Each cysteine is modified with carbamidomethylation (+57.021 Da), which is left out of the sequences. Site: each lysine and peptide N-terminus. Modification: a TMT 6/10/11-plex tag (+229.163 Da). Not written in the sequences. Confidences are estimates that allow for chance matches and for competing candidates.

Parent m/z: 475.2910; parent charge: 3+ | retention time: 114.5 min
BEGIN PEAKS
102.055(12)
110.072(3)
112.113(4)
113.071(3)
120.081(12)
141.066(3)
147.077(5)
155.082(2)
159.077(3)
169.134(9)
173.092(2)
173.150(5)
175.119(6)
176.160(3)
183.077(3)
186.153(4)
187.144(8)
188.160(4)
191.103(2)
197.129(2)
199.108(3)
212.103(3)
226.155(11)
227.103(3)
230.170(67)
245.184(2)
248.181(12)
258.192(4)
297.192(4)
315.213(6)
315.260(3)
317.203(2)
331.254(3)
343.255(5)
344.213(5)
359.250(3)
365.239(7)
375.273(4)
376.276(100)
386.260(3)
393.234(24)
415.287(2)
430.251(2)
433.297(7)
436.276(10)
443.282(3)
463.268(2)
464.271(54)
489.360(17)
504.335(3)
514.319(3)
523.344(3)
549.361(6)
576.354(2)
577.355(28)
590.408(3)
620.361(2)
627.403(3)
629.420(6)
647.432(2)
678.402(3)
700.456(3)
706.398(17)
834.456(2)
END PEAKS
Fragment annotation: y1 at 376.276 | intact tag at 230.170 | b2 at 464.271 | b3 at 577.355 | b1 at 393.234 | y2 at 489.360 | b4 at 706.398 | Imm-E at 102.055 | a2 at 436.276 | a1 at 365.239 | y4-H2O at 629.420 | y4-H2O^2 at 315.213 | a3 at 549.361 | internal GT at 159.077 | internal GT-H2O at 141.066 | y1-NH3 at 359.250 | a4 at 678.402 | y3 at 590.408 | y5-H2O at 700.456 | y4 at 647.432 | b6 at 834.456 | y2^2 at 245.184
Best hit: YAIEAGTIK
Posterior probability: 99%
PTMs: only the fixed ones
Monoisotopic mass: 1422.8488 Da

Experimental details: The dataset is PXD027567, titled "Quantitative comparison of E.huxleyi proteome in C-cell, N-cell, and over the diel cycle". Origin (species): Emiliania huxleyi. Proteolytic enzyme: trypsin. The mass spectrometer used was Q Exactive HF, with HCD as the fragmentation method.